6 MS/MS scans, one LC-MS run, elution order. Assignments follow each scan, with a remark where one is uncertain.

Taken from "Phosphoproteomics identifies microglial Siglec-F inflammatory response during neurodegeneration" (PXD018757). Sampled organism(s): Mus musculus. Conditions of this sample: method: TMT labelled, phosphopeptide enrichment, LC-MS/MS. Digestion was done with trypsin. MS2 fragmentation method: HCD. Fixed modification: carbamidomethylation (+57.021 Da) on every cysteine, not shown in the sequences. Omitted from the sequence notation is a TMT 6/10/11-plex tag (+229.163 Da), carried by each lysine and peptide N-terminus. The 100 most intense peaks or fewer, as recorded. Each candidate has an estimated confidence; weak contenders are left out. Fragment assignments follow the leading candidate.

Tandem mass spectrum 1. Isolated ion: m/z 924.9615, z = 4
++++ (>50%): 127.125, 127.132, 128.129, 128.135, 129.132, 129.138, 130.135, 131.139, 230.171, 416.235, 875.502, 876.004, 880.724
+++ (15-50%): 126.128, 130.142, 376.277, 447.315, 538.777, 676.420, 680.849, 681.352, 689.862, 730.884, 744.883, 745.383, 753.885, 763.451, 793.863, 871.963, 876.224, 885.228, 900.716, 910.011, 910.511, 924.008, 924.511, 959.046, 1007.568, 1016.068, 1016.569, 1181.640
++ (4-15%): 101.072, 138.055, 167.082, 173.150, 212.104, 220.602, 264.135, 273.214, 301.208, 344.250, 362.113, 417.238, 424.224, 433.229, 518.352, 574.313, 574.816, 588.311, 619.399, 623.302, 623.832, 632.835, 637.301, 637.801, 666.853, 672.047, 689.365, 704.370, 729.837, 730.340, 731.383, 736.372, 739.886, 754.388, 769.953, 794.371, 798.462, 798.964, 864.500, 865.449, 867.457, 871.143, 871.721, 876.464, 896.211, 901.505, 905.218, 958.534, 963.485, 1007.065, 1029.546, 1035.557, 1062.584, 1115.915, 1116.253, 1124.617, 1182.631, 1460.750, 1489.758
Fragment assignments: 101.072 Q immonium, 126.128 reporter, 127.125 reporter, 127.132 reporter, 128.129 reporter, 128.135 reporter, 129.132 reporter, 129.138 reporter, 130.135 reporter, 130.142 reporter, 131.139 reporter, 212.104 int(PN), 230.171 tag ion, 273.214 a1+, 301.208 b1+, 362.113 int(PPS[+79.9663]), 376.277 y1+, 416.235 b2+, 417.238 b2+ 13C, 433.229 b6-H3PO4++, 447.315 y2+, 518.352 y3+, 538.777 b8-H3PO4++, 588.311 b9-H3PO4++, 619.399 y4+, 623.832 b10-H3PO4++, 637.301 b9++, 637.801 b9++ 13C, 676.420 y5+, 680.849 b11-H3PO4++, 681.352 b11-H3PO4++ 13C, 704.370 y17+++, 729.837 b11++, 730.340 b11++ 13C, 744.883 b12-H3PO4++, 745.383 b12-H3PO4++ 13C, 763.451 y6+, 769.953 y11++, 793.863 b12++, 794.371 b12++ 13C, 798.462 y12++, 798.964 y12++ 13C, 864.500 y7+, 865.449 b6-H3PO4+, 875.502 y14++, 876.004 y14++ 13C, 910.011 y15-H3PO4++, 910.511 y15-H3PO4++ 13C, 958.534 y16-H3PO4++, 1007.065 y17-H3PO4++, 1007.568 y17-H3PO4++ 13C, 1124.617 y9+, 1181.640 y10+
Match: ADHRS[+79.9663]SPNVANQPPS[+79.9663]PGGKGPYTSGTAAK (prob. 50%); ADHRSS[+79.9663]PNVANQPPS[+79.9663]PGGKGPYTSGTAAK (prob. 50%)

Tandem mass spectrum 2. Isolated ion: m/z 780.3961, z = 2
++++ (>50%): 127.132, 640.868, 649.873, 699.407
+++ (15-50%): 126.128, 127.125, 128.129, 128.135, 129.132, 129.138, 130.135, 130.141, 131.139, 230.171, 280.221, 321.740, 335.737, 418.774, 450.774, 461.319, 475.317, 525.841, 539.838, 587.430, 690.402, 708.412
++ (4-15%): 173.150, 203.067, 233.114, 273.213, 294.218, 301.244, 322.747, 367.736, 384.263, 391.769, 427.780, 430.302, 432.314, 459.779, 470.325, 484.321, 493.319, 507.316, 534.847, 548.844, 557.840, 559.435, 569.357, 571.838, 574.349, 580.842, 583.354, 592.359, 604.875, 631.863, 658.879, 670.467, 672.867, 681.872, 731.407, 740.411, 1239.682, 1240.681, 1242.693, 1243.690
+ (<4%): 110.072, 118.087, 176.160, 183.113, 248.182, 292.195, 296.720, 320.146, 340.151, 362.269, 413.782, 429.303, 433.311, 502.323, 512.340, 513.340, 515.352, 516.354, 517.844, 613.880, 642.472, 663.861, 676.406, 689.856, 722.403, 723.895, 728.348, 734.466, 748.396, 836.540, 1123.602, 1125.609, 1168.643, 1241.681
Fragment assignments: 118.087 y1+, 126.128 reporter, 127.125 reporter, 127.132 reporter, 128.129 reporter, 128.135 reporter, 129.132 reporter, 129.138 reporter, 130.135 reporter, 130.141 reporter, 131.139 reporter, 230.171 tag ion, 233.114 y2+, 320.146 y3+, 450.774 b4-H3PO4++, 507.316 b5-H3PO4++, 559.435 a1+, 571.838 b6-H3PO4++, 587.430 b1+, 670.467 b2-CH4SO+, 672.867 b8-H3PO4++, 728.348 y7-H3PO4+, 731.407 p-H3PO4++, 734.466 b2+, 748.396 p-CH4SO++
Match: KM[+15.9949]PS[+79.9663]IESDV (prob. 80%); KM[+15.9949]PSIES[+79.9663]DV (prob. 10%)

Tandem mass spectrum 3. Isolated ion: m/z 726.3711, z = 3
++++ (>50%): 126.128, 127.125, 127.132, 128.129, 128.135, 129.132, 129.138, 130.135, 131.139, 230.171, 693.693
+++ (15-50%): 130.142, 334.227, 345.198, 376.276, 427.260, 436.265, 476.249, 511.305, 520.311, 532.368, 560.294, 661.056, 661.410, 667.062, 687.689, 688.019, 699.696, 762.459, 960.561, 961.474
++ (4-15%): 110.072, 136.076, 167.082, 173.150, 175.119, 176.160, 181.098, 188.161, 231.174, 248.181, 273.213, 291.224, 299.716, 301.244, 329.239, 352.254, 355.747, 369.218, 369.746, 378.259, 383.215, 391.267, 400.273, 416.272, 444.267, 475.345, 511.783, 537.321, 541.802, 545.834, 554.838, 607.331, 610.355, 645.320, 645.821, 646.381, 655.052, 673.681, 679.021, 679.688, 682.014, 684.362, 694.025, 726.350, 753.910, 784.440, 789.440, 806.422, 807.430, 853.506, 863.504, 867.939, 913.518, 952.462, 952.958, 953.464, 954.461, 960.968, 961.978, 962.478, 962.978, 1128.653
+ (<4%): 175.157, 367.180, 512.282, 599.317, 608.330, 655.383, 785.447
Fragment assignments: 126.128 reporter, 127.125 reporter, 127.132 reporter, 128.129 reporter, 128.135 reporter, 129.132 reporter, 129.138 reporter, 130.135 reporter, 130.142 reporter, 131.139 reporter, 230.171 tag ion, 231.174 tag ion 13C, 299.716 b3++, 301.244 a1+, 329.239 b1+, 334.227 b4-H3PO4++, 369.746 b5-H3PO4++, 376.276 y1+, 383.215 b4++, 427.260 b6-H3PO4++, 475.345 y2+, 476.249 b6++, 532.368 y3+, 560.294 b8-H3PO4++, 661.410 y4+, 762.459 y5+, 853.506 b6-H3PO4+, 863.504 y6+, 960.561 y7+, 1128.653 y9-H3PO4+
Match: VIRS[+79.9663]ADVS[+79.9663]PTTEGVK (prob. 99%)
Precursor error: -1.5 ppm
Bond coverage: 11 of 14

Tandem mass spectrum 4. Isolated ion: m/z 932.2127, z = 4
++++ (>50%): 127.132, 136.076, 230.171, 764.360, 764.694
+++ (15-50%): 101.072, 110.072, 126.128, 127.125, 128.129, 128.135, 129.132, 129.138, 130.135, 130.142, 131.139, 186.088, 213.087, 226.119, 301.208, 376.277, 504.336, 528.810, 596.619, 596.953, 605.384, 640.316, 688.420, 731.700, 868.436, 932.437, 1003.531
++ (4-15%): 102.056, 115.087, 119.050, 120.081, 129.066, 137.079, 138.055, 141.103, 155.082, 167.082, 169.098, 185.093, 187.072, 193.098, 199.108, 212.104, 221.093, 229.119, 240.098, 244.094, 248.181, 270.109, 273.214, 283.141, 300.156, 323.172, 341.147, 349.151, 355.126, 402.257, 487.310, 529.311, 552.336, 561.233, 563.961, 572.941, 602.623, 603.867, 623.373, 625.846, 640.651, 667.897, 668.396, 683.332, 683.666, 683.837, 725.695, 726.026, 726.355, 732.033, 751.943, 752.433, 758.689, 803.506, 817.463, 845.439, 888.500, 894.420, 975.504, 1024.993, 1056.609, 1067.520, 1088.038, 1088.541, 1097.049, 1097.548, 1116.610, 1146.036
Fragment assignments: 101.072 Q immonium, 102.056 E immonium, 110.072 H immonium, 126.128 reporter, 127.125 reporter, 127.132 reporter, 128.129 reporter, 128.135 reporter, 129.132 reporter, 129.138 reporter, 130.135 reporter, 130.142 reporter, 131.139 reporter, 230.171 tag ion, 300.156 int(DLA), 376.277 y1+, 402.257 b3++, 487.310 y2-NH3+, 504.336 y2+, 528.810 b6-H3PO4++, 529.311 b6-H3PO4++ 13C, 602.623 b13+++, 605.384 y3+, 640.316 b14+++, 640.651 b14+++ 13C, 683.332 b15+++, 683.666 b15+++ 13C, 688.420 y4-CH4SO+, 764.360 b17+++, 764.694 b17+++ 13C, 803.506 b3+, 817.463 y5-CH4SO+, 888.500 y6-CH4SO+, 894.420 b13-H2O++, 975.504 b15-H3PO4++, 1003.531 y7-CH4SO+, 1056.609 b6-H3PO4+, 1067.520 y7+, 1097.049 b17-H3PO4++, 1097.548 b17-H3PO4++ 13C, 1116.610 y8-CH4SO+, 1146.036 b17++
Match: KSEPSS[+79.9663]PDHGSSAIEQDLAALDAEM[+15.9949]TQK (prob. 70%); KSEPS[+79.9663]SPDHGSSAIEQDLAALDAEM[+15.9949]TQK (prob. 20%)

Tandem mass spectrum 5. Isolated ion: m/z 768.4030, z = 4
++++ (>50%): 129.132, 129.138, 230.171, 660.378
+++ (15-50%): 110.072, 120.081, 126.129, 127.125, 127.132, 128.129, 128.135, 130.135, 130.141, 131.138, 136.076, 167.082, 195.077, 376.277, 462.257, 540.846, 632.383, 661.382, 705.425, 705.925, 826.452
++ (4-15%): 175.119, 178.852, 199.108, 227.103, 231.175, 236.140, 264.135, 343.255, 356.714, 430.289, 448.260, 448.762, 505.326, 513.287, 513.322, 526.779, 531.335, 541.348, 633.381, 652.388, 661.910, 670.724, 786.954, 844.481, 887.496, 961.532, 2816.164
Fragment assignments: 120.081 F immonium, 126.129 reporter, 127.125 reporter, 127.132 reporter, 128.129 reporter, 128.135 reporter, 129.132 reporter, 129.138 reporter, 130.135 reporter, 130.141 reporter, 131.138 reporter, 136.076 Y immonium, 199.108 int(EP-CO), 227.103 int(EP), 230.171 tag ion, 231.175 tag ion 13C, 343.255 b1+, 376.277 y1+, 430.289 b2+, 513.322 b3-H2O+, 531.335 b3+, 540.846 y5++, 541.348 y5++ 13C, 632.383 a4+, 652.388 y3+, 660.378 b4+, 661.382 b4+ 13C, 661.910 y7++, 705.425 y8++, 705.925 y8++ 13C, 786.954 y9++, 826.452 b6-H3PO4+, 887.496 y11++
Match: LSTEPS[+79.9663]PEFSNYSEIAKFEK (prob. 99%)
Precursor error: +8.9 ppm
Bond coverage: 11 of 19

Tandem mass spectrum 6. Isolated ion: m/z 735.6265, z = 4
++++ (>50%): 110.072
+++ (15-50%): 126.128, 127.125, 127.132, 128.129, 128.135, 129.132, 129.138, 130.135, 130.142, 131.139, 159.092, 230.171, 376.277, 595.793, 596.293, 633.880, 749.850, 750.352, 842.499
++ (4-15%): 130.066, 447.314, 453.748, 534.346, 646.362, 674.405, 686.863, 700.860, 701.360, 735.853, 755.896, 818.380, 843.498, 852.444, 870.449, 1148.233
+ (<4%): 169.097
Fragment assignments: 110.072 H immonium, 126.128 reporter, 127.125 reporter, 127.132 reporter, 128.129 reporter, 128.135 reporter, 129.132 reporter, 129.138 reporter, 130.135 reporter, 130.142 reporter, 131.139 reporter, 159.092 W immonium, 169.097 int(PA), 230.171 tag ion, 376.277 y1+, 447.314 y2+, 453.748 y7++, 534.346 y3+, 595.793 b10-H3PO4++, 596.293 b10-H3PO4++ 13C, 646.362 b4+, 674.405 y5-CH4SO+, 700.860 b12-H3PO4++, 701.360 b12-H3PO4++ 13C, 749.850 b12++, 750.352 b12++ 13C, 818.380 b13++, 842.499 y7-CH4SO+, 843.498 y7-CH4SO+ 13C, 852.444 b6-H2O+, 870.449 b6+
Match: LSSESHHGGS[+79.9663]PIHWVLPAGM[+15.9949]SAK (prob. 85%)
Precursor error: +6.9 ppm
Bond coverage: 8 of 22